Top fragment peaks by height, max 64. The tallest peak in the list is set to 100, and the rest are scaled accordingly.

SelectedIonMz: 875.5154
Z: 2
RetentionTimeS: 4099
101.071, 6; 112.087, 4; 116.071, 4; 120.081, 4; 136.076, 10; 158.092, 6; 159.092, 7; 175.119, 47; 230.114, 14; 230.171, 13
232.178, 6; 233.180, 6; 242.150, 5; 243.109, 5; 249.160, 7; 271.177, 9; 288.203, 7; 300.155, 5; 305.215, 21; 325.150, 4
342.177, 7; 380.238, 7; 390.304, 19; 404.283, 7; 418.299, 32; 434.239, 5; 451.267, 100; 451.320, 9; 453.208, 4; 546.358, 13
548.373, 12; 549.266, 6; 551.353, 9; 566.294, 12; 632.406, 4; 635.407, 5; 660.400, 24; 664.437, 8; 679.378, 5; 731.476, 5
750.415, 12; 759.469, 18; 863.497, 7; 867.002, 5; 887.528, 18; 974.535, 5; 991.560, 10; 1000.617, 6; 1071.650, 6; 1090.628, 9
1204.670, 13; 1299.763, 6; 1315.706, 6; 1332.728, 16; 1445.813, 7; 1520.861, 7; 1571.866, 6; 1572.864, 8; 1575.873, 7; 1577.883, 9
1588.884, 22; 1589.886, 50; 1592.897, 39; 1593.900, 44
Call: [TMTpro]-LQNVQIALDYLR
Estimated probability: 99%
Mods: a TMTpro tag on the N-terminus; Formula: C73[13C]7H133N19[15N]2O22; Calculated mass: 1749.0110 Da; Precursor error: +3.0 ppm; Matched intensity: 60%; Protein: Plectin (PLEC, Q15149); Protein's organism: Homo sapiens
Peak identities: {"imm Q": 101.071, "imm R-NH3": 112.087, "imm Y": 136.076, "y1-NH3": 158.092, "y1": 175.119, "internal-QI": 242.150, "internal-QN": 243.109, "y2-NH3": 271.177, "y2": 288.203, "internal-ALD": 300.155, "cleaved tag": 305.215, "internal-QNV": 342.177, "a1": 390.304, "b1": 418.299, "y3-NH3": 434.239, "y3": 451.267, "b2": 546.358, "y4-NH3": 549.266, "y4": 566.294, "a3": 632.406, "b3": 660.400, "y5": 679.378, "a4": 731.476, "y6": 750.415, "b4": 759.469, "y7": 863.497, "p-NH3 2+": 867.002, "b5": 887.528, "y8-NH3": 974.535, "y8": 991.560, "b6": 1000.617, "b7": 1071.650, "y9": 1090.628, "y10": 1204.670, "b9": 1299.763, "y11-NH3": 1315.706, "y11": 1332.728}

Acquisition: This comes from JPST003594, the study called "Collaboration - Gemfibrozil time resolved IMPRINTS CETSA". The sample was prepared from Homo sapiens. Sample conditions: strain: PC3; fraction: 18. The sample was digested using trypsin. Instrument = Q Exactive; fragmentation = HCD.